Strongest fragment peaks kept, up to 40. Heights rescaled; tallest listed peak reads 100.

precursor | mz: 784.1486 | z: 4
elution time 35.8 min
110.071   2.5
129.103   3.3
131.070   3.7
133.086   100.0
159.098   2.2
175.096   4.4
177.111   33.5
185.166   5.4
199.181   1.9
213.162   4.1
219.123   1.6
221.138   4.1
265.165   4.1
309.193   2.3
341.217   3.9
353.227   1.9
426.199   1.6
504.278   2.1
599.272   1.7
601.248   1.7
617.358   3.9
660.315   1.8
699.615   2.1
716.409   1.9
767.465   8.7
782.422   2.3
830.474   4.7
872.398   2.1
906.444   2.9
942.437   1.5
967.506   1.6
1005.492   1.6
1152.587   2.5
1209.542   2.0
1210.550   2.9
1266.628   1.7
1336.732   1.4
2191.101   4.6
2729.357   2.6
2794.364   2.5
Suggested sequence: VIQPTSGM[+15.9949]IGSLSM[+15.9949]HPELANAHNVIVTER (prob. 90%)
Chemical formula: C133H221N39O44S2 | Precursor mass error: -1.4 ppm | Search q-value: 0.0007 | Source protein: Desmoglein-1 (DSG1, Q02413) | Organism: Homo sapiens | Precursor neutral mass: 3132.565 Da | Order taken from the database: V1-I2, P4-M8, G10-E17, L18-H22, N23-V24, T27-R29
Marked peaks:
110.071 imm. H
185.166 a2
213.162 b2
341.217 b3
504.278 y4
617.358 y5
830.474 y7
1152.587 y21++
1336.732 y12
2191.101 y20
2729.357 b26

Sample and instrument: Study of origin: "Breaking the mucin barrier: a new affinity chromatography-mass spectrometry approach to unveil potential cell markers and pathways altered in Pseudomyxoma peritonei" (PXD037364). Species listed for the study: Homo sapiens and Trypanosoma cruzi cruzi. Protease: trypsin. Instrument = TripleTOF 6600.